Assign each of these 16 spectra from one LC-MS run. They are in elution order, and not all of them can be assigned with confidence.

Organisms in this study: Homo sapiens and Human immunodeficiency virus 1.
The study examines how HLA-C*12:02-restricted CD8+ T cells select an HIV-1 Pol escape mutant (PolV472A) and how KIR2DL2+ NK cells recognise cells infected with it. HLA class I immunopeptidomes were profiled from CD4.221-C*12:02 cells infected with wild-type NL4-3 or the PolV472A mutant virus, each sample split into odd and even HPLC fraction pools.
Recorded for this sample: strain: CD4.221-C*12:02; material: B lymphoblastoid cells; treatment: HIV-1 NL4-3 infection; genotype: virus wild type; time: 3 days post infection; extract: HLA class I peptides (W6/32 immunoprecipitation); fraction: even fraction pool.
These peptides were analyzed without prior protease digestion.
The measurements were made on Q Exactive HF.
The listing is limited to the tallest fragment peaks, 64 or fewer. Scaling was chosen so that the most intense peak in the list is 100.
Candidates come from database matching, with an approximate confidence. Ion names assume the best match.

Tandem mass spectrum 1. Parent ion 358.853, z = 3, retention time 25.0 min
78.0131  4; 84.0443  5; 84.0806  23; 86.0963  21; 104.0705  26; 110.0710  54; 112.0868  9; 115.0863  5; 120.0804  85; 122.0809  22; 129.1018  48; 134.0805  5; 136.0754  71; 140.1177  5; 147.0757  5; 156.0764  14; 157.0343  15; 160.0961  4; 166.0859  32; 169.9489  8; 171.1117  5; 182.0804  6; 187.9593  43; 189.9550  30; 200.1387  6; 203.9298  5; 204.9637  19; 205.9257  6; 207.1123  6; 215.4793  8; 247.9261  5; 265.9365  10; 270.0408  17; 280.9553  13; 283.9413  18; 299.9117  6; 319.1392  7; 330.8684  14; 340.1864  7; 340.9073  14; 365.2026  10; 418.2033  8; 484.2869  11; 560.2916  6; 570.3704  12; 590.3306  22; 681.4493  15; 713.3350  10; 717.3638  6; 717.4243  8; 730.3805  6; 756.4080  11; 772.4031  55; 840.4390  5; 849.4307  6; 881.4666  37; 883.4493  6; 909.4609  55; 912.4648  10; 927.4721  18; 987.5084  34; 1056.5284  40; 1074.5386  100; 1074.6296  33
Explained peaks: {"110.0710": "immonium H", "112.0868": "immonium R-NH3", "120.0804": "immonium F", "147.0757": "a2", "166.0859": "y1", "418.2033": "b4", "560.2916": "y4", "772.4031": "b7", "881.4666": "a8", "883.4493": "y7-NH3", "909.4609": "b8", "987.5084": "y8", "1074.5386": "precursor"}
Likeliest peptide: SSRSPTRHF (98%)
Measured neutral mass: 1073.537 Da
Stretches of unproven order: S2-S4, T6-R7

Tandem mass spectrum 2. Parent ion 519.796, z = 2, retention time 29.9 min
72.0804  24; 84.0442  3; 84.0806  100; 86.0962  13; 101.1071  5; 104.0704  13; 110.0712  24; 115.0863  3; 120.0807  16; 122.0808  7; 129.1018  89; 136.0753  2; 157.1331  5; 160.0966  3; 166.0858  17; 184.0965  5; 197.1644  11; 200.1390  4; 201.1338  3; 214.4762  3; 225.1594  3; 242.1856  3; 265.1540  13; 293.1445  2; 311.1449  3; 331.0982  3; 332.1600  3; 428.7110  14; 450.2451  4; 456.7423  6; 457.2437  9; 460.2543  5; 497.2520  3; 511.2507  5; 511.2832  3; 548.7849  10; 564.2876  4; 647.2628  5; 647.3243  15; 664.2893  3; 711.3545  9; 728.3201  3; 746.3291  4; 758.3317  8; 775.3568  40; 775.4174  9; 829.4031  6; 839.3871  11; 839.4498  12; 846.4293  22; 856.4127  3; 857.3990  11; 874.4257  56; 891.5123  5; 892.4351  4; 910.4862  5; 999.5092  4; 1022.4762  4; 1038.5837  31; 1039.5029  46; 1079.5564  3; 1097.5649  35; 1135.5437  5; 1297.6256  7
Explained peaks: {"84.0806": "immonium K-NH3", "101.1071": "a1", "120.0807": "immonium F", "166.0858": "y1", "200.1390": "b2", "511.2832": "precursor-NH3++", "564.2876": "y5", "711.3545": "y6", "839.4498": "y7", "910.4862": "y8", "1038.5837": "precursor"}
Likeliest peptide: KAKFAGRNF (90%)
Measured neutral mass: 1037.577 Da
Stretches of unproven order: A5-N8

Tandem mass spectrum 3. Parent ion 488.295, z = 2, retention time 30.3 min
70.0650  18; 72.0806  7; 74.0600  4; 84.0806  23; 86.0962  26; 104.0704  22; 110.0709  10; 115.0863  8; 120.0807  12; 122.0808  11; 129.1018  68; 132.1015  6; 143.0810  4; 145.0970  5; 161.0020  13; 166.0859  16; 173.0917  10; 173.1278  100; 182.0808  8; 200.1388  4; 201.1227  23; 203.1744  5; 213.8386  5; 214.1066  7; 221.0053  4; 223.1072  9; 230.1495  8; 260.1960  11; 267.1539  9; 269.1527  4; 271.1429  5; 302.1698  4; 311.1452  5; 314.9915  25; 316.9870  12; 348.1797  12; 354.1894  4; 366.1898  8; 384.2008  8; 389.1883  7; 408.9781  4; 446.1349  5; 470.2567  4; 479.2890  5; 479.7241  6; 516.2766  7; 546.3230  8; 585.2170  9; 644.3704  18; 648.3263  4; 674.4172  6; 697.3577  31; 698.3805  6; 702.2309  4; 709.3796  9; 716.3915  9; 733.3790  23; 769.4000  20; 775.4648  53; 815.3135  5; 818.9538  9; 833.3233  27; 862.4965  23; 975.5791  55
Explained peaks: {"74.0600": "immonium T", "84.0806": "immonium K-NH3", "86.0962": "immonium L/I", "132.1015": "y1", "173.1278": "a2", "201.1227": "b2", "260.1960": "y2", "302.1698": "b3", "479.2890": "precursor-H2O++", "546.3230": "y5", "674.4172": "y6", "698.3805": "b7-H2O", "716.3915": "b7", "775.4648": "y7", "975.5791": "precursor"}
Likeliest peptide: SITKNTAKL (90%) / TVTKAQSLK (10%)
Another sequence also explains some of the peaks.
Measured neutral mass: 974.575 Da
Stretches of unproven order: S1-I2, N5-A7

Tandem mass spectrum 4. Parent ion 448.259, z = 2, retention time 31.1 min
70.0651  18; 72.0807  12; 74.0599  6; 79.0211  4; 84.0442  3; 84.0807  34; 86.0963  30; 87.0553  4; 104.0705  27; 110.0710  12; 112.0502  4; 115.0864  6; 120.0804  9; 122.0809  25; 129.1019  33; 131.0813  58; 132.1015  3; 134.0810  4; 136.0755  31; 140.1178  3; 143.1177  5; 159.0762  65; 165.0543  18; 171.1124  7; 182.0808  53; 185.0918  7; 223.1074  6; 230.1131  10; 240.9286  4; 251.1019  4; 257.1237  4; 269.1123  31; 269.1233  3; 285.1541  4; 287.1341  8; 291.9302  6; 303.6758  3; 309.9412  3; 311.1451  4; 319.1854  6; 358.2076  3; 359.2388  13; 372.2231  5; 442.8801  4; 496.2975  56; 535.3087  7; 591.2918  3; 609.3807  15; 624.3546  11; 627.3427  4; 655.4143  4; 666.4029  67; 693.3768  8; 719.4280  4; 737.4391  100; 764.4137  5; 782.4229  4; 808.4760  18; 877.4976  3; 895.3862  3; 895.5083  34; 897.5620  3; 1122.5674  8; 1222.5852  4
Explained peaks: {"86.0963": "immonium L/I", "110.0710": "immonium H", "131.0813": "a2", "132.1015": "y1", "143.1177": "int GL-CO", "159.0762": "b2", "171.1124": "int GL", "230.1131": "b3", "269.1233": "b4-H2O", "287.1341": "b4", "359.2388": "y3", "496.2975": "y4", "609.3807": "y5", "666.4029": "y6", "693.3768": "b7", "737.4391": "y7", "764.4137": "b8", "808.4760": "y8", "895.5083": "precursor"}
Likeliest peptide: SAAGLHRAL (99%)
Measured neutral mass: 894.503 Da
Stretches of unproven order: none

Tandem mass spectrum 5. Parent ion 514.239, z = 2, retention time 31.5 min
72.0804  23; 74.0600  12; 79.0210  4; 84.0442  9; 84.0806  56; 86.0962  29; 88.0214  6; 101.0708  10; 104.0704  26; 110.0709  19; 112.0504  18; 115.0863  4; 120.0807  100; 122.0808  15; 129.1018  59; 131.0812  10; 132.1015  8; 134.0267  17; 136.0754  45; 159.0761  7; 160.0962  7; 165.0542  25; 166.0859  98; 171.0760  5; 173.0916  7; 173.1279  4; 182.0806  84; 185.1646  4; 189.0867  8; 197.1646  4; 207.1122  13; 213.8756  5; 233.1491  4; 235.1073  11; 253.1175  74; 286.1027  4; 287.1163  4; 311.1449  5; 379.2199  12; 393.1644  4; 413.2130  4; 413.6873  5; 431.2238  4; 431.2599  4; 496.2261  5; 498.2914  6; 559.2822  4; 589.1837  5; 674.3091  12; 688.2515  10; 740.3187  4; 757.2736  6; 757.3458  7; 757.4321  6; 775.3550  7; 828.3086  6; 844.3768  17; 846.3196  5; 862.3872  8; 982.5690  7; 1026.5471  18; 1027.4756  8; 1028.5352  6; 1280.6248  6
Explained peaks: {"74.0600": "immonium T", "84.0442": "immonium Q-NH3", "84.0806": "immonium K-NH3", "101.0708": "immonium Q", "120.0807": "immonium F", "166.0859": "y1", "207.1122": "b4-H2O++", "235.1073": "y2-H2O", "253.1175": "y2", "413.2130": "b4-H2O", "431.2238": "b4", "559.2822": "b5", "674.3091": "b6", "757.3458": "b7-H2O", "775.3550": "b7", "844.3768": "b8-H2O", "862.3872": "b8"}
Likeliest peptide: KSNTQDTSF (99%)
Measured neutral mass: 1026.463 Da
Stretches of unproven order: K1-T4

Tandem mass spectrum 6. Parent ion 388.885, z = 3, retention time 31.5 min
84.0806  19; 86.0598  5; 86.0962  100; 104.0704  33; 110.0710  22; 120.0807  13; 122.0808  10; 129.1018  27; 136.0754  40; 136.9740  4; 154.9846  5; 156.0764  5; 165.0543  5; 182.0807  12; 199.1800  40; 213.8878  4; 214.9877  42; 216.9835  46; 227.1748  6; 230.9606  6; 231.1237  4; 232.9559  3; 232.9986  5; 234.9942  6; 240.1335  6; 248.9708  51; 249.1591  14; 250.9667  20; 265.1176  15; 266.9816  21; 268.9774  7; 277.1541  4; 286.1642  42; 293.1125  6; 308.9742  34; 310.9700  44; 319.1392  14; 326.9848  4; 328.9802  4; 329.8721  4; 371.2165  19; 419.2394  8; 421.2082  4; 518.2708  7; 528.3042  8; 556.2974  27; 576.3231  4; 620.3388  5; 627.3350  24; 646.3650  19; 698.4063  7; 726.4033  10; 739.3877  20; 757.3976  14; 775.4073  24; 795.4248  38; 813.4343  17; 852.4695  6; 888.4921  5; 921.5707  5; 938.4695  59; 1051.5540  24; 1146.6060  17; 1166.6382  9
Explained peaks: {"84.0806": "immonium K-NH3", "86.0962": "immonium L/I", "110.0710": "immonium H", "136.0754": "immonium Y", "182.0807": "y1", "199.1800": "a2", "227.1748": "b2", "319.1392": "y2", "421.2082": "int YEK", "518.2708": "y4", "646.3650": "y5", "757.3976": "y6-H2O", "775.4073": "y6", "938.4695": "y7", "1051.5540": "y8"}
Likeliest peptide: LIYEKAKHY (99%)
Measured neutral mass: 1163.633 Da
Stretches of unproven order: A6-K7

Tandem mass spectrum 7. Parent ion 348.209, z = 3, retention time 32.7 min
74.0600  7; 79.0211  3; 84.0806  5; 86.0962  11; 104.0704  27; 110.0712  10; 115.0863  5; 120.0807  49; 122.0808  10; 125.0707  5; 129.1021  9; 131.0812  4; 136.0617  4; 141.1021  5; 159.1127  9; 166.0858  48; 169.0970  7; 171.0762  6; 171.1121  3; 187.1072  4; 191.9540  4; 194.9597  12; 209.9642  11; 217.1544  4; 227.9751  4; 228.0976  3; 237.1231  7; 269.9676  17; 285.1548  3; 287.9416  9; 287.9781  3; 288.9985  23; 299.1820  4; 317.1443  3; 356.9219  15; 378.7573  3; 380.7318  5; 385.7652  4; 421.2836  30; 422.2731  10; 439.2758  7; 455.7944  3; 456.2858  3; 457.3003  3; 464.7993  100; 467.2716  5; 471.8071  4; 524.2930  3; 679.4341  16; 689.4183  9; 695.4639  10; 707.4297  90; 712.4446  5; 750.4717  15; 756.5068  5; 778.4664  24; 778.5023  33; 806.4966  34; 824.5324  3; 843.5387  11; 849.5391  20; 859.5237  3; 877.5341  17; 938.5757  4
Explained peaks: {"74.0600": "immonium T", "84.0806": "immonium K-NH3", "86.0962": "immonium L/I", "110.0712": "immonium H", "120.0807": "immonium F", "166.0858": "y1", "237.1231": "y2", "439.2758": "b8++", "679.4341": "a6", "689.4183": "b6-H2O", "707.4297": "b6", "778.5023": "a7", "806.4966": "b7", "849.5391": "a8", "859.5237": "b8-H2O", "877.5341": "b8"}
Likeliest peptide: RIKATHVAF (90%)
Measured neutral mass: 1041.605 Da
Stretches of unproven order: R1-H6

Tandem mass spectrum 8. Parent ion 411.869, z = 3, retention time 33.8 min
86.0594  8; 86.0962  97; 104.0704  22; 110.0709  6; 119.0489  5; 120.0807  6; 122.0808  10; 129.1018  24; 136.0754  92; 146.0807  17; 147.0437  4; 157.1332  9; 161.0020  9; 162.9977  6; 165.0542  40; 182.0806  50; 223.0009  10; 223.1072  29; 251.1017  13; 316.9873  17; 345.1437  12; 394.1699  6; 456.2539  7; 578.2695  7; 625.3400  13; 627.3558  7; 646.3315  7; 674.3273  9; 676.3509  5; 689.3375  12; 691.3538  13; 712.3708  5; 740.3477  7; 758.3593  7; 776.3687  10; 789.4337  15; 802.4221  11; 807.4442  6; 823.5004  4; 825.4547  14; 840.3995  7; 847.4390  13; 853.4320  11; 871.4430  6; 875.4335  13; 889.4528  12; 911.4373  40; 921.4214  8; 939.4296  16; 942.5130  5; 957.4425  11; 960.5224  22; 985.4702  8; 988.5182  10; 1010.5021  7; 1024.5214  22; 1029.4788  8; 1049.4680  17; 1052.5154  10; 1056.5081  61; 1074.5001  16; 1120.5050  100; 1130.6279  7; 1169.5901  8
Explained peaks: {"86.0962": "immonium L/I", "136.0754": "immonium Y", "157.1332": "a2", "182.0806": "y1", "345.1437": "y2", "456.2539": "b4", "646.3315": "a6", "674.3273": "b6", "802.4221": "b7", "825.4547": "b8-CH4SO", "871.4430": "b8-H2O", "889.4528": "b8", "985.4702": "y8-CH4SO", "988.5182": "b9-CH4SO", "1024.5214": "a9", "1049.4680": "y8", "1052.5154": "b9", "1056.5081": "y9-CH4SO", "1120.5050": "y9"}
Likeliest peptide: LARDM(ox)AKSYY (99%)
Measured neutral mass: 1232.585 Da
Stretches of unproven order: R3-D4, M5-A6

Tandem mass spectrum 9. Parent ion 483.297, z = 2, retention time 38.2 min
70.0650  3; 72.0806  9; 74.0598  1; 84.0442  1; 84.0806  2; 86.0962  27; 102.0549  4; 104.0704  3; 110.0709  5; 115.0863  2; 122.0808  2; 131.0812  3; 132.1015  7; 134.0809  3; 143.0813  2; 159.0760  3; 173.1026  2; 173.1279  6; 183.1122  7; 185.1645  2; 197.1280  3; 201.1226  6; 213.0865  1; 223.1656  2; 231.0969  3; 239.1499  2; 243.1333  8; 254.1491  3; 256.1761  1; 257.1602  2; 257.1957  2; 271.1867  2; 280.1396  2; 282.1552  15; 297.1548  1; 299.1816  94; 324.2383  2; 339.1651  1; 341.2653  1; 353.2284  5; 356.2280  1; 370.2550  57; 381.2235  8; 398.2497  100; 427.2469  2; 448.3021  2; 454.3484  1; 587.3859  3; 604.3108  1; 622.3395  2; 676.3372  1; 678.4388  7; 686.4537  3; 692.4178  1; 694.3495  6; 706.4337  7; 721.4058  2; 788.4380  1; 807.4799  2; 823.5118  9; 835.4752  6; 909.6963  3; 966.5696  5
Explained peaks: {"72.0806": "immonium V", "86.0962": "immonium L/I", "110.0709": "immonium H", "115.0863": "a2", "132.1015": "y1", "143.0813": "b2", "280.1396": "b3", "587.3859": "y5", "622.3395": "b6", "686.4537": "y6", "721.4058": "b7", "823.5118": "y7"}
Likeliest peptide: AAHVSRVIL (99%)
Measured neutral mass: 964.579 Da
Stretches of unproven order: S5-R6

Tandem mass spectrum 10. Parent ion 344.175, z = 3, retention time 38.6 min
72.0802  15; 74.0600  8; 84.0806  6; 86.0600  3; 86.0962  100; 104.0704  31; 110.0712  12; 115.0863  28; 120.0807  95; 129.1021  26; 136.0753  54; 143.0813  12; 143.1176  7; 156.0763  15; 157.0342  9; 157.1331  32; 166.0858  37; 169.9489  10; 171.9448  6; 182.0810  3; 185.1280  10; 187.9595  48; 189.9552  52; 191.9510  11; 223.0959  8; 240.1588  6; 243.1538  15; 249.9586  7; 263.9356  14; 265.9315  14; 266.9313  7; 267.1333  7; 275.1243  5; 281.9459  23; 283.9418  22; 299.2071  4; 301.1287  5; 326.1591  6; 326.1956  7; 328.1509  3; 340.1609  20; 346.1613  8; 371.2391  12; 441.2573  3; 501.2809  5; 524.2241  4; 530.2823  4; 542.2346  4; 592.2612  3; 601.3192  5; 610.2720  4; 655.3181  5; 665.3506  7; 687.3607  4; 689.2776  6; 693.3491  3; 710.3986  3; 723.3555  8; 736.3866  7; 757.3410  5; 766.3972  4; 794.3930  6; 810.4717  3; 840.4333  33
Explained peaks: {"74.0600": "immonium T", "86.0962": "immonium L/I", "110.0712": "immonium H", "115.0863": "a2", "120.0807": "immonium F", "136.0753": "immonium Y", "143.0813": "b2", "166.0858": "y1", "267.1333": "y2", "275.1243": "y4-H2O++", "346.1613": "int AHH", "601.3192": "b6", "757.3410": "y6-H2O"}
Likeliest peptide: AAIAHHYTF (90%)
Measured neutral mass: 1029.503 Da
Stretches of unproven order: I3-H6

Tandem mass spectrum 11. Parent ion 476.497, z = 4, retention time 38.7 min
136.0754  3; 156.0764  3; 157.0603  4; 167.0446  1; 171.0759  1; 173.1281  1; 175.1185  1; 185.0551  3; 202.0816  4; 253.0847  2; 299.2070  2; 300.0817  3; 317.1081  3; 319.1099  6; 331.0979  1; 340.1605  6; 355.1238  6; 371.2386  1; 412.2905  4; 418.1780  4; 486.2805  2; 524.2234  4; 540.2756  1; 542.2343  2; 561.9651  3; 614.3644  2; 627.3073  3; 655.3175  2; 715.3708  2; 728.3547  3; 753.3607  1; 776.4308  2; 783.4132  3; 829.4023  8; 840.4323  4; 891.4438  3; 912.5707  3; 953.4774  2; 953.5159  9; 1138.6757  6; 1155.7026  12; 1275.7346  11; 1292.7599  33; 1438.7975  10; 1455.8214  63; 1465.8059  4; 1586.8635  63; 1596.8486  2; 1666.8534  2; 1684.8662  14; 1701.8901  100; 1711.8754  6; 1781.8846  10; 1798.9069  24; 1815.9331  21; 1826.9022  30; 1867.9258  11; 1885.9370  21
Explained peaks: {"136.0754": "immonium Y", "175.1185": "y1", "185.0551": "b2-NH3", "202.0816": "b2", "300.0817": "b3-NH3", "317.1081": "b3", "912.5707": "y8", "1138.6757": "y10-NH3", "1155.7026": "y10", "1275.7346": "y11-NH3", "1292.7599": "y11", "1438.7975": "y12-NH3", "1455.8214": "y12", "1586.8635": "y13", "1684.8662": "y14-NH3", "1701.8901": "y14", "1798.9069": "y15-NH3", "1815.9331": "y15"}
Likeliest peptide: SNDMYHSRALQVVRAR (99%)
Measured neutral mass: 1901.959 Da
Stretches of unproven order: S7-R8, A9-A15

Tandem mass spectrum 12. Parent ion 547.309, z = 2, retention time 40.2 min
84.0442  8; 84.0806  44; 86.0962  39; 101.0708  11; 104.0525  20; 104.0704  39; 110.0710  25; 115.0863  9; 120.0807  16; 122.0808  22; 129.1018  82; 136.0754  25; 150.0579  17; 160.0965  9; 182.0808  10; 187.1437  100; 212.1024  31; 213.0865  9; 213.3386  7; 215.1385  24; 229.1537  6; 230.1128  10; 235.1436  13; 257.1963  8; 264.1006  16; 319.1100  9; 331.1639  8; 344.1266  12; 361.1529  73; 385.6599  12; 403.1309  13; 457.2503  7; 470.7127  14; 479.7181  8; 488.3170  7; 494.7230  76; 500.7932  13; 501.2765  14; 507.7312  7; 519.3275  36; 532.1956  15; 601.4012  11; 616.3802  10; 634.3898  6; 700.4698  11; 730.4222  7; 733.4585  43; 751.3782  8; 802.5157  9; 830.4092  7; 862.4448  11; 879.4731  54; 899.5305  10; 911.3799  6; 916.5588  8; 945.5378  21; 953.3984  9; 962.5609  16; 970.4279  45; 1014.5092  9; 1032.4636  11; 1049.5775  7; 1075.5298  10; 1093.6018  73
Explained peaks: {"84.0806": "immonium K-NH3", "86.0962": "immonium L/I", "104.0525": "immonium M", "136.0754": "immonium Y", "150.0579": "y1", "187.1437": "a2", "215.1385": "b2", "264.1006": "y2", "344.1266": "y3-NH3", "361.1529": "y3", "519.3275": "int KKYV", "616.3802": "b5-H2O", "634.3898": "b5", "733.4585": "b6", "751.3782": "y6", "862.4448": "y7-NH3", "879.4731": "y7", "1093.6018": "precursor"}
Likeliest peptide: TIKKYVPNM (99%)
Measured neutral mass: 1092.603 Da
Stretches of unproven order: T1-I2, K4-Y5

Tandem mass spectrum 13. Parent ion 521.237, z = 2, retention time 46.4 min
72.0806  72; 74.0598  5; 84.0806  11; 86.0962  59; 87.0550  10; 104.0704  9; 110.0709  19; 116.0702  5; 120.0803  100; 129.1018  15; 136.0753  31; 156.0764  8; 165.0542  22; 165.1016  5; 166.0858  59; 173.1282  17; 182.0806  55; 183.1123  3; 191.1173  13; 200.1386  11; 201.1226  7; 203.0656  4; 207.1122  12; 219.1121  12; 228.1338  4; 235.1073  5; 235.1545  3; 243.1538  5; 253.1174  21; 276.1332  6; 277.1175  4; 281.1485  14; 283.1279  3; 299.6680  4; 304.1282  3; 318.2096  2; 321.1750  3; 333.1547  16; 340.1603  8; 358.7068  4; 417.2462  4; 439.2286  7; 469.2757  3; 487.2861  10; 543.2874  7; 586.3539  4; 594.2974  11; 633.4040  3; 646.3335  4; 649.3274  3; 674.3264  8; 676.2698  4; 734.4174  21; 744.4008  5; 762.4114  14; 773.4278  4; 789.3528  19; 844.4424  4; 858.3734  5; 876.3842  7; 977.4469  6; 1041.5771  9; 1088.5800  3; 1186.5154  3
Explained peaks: {"86.0962": "immonium L/I", "120.0803": "immonium F", "166.0858": "y1", "173.1282": "a2", "183.1123": "b2-H2O", "201.1226": "b2", "235.1073": "y2-H2O", "253.1174": "y2", "543.2874": "b5", "646.3335": "a6", "674.3264": "b6", "789.3528": "b7", "858.3734": "b8-H2O", "876.3842": "b8"}
Likeliest peptide: ISRGEMDSF (99%)
Measured neutral mass: 1040.459 Da
Stretches of unproven order: I1-S2, R3-E5

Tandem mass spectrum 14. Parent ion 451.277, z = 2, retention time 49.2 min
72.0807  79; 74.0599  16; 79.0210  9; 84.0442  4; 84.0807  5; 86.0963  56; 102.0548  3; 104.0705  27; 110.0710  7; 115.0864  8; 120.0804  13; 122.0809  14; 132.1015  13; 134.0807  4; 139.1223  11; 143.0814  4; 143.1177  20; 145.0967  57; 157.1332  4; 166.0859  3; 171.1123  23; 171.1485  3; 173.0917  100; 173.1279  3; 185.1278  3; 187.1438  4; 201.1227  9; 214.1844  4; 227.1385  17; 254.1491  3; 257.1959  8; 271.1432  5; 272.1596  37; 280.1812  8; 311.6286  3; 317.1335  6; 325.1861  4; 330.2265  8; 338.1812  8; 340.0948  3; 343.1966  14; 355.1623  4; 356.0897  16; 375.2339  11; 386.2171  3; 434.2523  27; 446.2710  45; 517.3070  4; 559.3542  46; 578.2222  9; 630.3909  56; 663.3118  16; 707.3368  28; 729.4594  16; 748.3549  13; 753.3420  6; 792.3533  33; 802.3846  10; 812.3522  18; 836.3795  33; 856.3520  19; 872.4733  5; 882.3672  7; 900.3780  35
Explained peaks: {"72.0807": "immonium V", "74.0599": "a1", "86.0963": "immonium L/I", "132.1015": "y1", "143.1177": "int AV-CO", "145.0967": "a2", "157.1332": "int AI-CO", "171.1123": "int AV", "173.0917": "b2", "185.1278": "int AI", "254.1491": "b3-H2O", "272.1596": "b3", "280.1812": "y5++", "325.1861": "b4-H2O", "343.1966": "b4", "375.2339": "y3", "446.2710": "y4", "559.3542": "y5", "630.3909": "y6", "729.4594": "y7"}
Likeliest peptide: TAVAIASRL (99%)
Measured neutral mass: 900.539 Da
Stretches of unproven order: T1-A2, S7-R8

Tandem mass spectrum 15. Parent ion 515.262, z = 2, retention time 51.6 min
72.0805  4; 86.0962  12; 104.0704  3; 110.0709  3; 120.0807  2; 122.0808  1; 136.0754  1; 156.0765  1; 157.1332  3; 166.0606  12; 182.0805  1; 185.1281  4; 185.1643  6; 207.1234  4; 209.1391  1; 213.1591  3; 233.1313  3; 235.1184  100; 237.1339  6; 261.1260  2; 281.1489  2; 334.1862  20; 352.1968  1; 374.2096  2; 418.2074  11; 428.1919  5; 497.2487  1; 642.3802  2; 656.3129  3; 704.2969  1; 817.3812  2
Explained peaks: {"86.0962": "immonium L/I", "110.0709": "immonium H", "120.0807": "immonium F", "233.1313": "a2", "261.1260": "b2", "374.2096": "b3", "656.3129": "y6"}
Likeliest peptide: M(ox)IIPAQGHF (45%)
Measured neutral mass: 1028.509 Da

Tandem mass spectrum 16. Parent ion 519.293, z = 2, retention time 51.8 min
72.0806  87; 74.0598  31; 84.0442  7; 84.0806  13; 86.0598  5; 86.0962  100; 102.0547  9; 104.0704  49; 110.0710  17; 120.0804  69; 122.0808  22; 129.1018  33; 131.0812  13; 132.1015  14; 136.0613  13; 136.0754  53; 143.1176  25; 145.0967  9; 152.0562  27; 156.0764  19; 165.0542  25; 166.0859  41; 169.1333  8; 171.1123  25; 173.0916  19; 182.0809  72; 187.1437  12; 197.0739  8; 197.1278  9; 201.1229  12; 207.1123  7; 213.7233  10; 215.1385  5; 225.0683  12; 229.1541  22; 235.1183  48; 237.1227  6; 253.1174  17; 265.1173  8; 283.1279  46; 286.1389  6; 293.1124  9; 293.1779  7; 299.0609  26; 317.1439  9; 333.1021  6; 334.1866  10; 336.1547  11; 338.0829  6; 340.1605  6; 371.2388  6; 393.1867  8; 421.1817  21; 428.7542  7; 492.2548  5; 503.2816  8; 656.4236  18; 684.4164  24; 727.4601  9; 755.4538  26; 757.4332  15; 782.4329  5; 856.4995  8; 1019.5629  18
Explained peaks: {"72.0806": "immonium V", "74.0598": "immonium T", "86.0962": "immonium L/I", "120.0804": "immonium F", "136.0754": "immonium Y", "143.1176": "a2", "171.1123": "b2", "182.0809": "y1", "265.1173": "y2-H2O", "283.1279": "y2", "428.7542": "b8++", "727.4601": "a7", "755.4538": "b7", "856.4995": "b8"}
Likeliest peptide: AVLPRAFTY (85%)
Measured neutral mass: 1036.571 Da
Stretches of unproven order: A1-V2, L3-F7